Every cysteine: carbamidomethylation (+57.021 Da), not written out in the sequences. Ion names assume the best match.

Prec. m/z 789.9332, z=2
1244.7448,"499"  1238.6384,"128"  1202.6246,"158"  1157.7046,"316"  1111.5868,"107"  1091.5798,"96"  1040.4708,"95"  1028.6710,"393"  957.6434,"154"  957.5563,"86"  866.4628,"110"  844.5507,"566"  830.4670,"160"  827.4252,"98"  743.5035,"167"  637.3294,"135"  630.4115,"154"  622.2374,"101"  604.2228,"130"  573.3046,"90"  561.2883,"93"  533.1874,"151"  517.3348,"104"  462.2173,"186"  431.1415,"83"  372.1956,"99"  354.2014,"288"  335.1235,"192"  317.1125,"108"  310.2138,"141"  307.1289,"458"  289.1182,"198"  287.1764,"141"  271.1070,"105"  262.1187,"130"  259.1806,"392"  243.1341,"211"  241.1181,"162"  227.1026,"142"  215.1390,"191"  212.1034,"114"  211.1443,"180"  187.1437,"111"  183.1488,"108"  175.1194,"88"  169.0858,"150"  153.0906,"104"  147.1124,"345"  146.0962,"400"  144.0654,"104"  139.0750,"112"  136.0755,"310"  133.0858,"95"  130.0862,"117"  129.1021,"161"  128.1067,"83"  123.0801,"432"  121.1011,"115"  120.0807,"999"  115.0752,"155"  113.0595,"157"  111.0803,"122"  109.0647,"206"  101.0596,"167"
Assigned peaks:
ion	m/z
y1-H2O	129.1021
y1-NH3	130.0862
Y immonium	136.0755
a1	144.0654
y1	147.1124
a2	307.1289
b2-H2O	317.1125
b2	335.1235
y5	517.3348
b4-H2O	533.1874
b5-H2O	604.2228
b5	622.2374
y6	630.4115
y7	743.5035
y8	844.5507
y9	957.6434
y10	1028.6710
y11	1157.7046
y12	1244.7448
Call: (+42.01)-EYSEALTLLSGLIK (favoured, 70%)
Precursor neutral mass: 1577.852 Da

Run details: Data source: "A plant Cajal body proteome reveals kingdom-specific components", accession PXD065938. The sample analysed here came from Nicotiana benthamiana. Conditions of this sample: material: leaf nuclear fractions and isolated Cajal bodies; extract: fluorescence-activated sorted nuclei and particles, crosslink reversed; method: label-free, Orbitrap Exploris 480, top20 HCD; pooled peak list. Peptides were produced with trypsin as the protease. Fragment m/z values are singly charged equivalents where a charge could be assigned, and as recorded otherwise.